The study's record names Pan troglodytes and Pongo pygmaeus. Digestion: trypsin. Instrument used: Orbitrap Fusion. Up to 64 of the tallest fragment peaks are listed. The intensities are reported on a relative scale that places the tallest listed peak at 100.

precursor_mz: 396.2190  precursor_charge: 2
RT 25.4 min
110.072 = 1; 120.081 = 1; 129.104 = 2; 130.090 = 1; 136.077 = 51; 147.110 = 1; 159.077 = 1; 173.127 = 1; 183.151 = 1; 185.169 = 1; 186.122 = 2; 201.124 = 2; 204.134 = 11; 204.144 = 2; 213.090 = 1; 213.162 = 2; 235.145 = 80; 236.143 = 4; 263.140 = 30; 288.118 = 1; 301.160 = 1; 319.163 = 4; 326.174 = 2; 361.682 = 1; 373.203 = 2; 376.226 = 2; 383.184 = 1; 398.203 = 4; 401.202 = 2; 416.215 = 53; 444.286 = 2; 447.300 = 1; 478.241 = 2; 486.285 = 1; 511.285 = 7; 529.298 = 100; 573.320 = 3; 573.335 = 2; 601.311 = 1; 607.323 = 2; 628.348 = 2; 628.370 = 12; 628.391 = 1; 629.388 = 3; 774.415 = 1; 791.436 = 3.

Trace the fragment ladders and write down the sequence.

Precursor (2+) at m/z 396.2190: neutral mass 790.423 Da.

y series, C-terminal residue first, counted from water plus a proton (19.018):
y2 204.134: +185.116 = a gap that could be G + K
y3 319.163: +115.029 = D
y4 416.215: +97.052 = P
y5 529.298: +113.083 = L/I
y6 628.370: +99.072 = V
From the final y ion to the full peptide (MH+): 163.06 = Y

In the b series, reading runs from the N-terminus and begins at a proton (1.007):
b2 263.140: +262.133 = a gap that could be V + Y
b3 376.226: +113.086 = L/I

What the steps support is YVLPD<185.116>; they leave the rest open. Each L may be isoleucine.

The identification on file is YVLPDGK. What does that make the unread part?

185.116 = GK (calculated 185.116)
Total: 790.423 Da calculated, 790.423 Da from the precursor.

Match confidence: 99%
Peak annotations:
y2 +GK 204.13
y3 +D 319.16
y4 +P 416.22
y5 +L 529.30
y6 +V 628.37
b2 +YV 263.14
b3 +L 376.23
y1-H2O 129.10
y4-H2O 398.20
y5-H2O 511.29
a2 235.15
p 791.44
int. PD 213.09
int. VL 213.16
int. LPD 326.17
Y immonium 136.08